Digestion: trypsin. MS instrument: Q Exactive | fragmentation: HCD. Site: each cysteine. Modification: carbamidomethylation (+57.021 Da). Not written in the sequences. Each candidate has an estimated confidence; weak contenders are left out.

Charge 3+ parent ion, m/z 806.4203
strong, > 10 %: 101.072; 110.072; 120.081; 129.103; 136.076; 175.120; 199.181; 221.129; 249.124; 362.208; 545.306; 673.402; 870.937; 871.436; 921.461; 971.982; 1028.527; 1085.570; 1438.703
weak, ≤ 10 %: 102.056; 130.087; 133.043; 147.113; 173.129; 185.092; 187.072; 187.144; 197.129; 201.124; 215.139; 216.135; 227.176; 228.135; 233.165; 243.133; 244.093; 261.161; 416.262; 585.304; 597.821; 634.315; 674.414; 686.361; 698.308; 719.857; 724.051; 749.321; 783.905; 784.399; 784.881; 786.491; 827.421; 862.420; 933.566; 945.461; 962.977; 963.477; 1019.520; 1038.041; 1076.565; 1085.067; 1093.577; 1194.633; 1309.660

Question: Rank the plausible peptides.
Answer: TFLLTTSSKEDTCFLKEQLR
Confidence: 0.99
Lower-ranked matches: none found

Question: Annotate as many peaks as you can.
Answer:
* 101.07 = Imm-Q
* 102.06 = Imm-E
* 120.08 = Imm-F
* 133.04 = Imm-C(cam)
* 175.12 = y(1)+
* 187.14 = int LT-CO
* 197.13 = int LT-H2O
* 199.18 = int LL-CO
* 215.14 = int LT
* 216.14 = int SK
* 221.13 = a(2)+
* 227.18 = int LL
* 233.17 = int FL-CO
* 249.12 = b(2)+
* 261.16 = int FL
* 362.21 = b(3)+
* 416.26 = y(3)+
* 545.31 = y(4)+
* 597.82 = y(9)++
* 673.40 = y(5)+
* 719.86 = y(11)++
* 783.91 = y(12)++
* 786.49 = y(6)+
* 827.42 = y(13)++
* 862.42 = y(14)-NH3++
* 870.94 = y(14)++
* 871.44 = y(14)++ M+1
* 921.46 = y(15)++
* 962.98 = y(16)-H2O++
* 963.48 = y(16)-NH3++
* 971.98 = y(16)++
* 1019.52 = y(17)-H2O++
* 1028.53 = y(17)++
* 1076.57 = y(8)-NH3+
* 1085.07 = y(18)++
* 1085.57 = y(18)++ M+1
* 1093.58 = y(8)+
* 1194.63 = y(9)+
* 1309.66 = y(10)+
* 1438.70 = y(11)+

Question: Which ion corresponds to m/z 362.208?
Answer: The ion observed at m/z 362.208 is b(3)+. It represents the first 3 residues (TFL), charge 1+.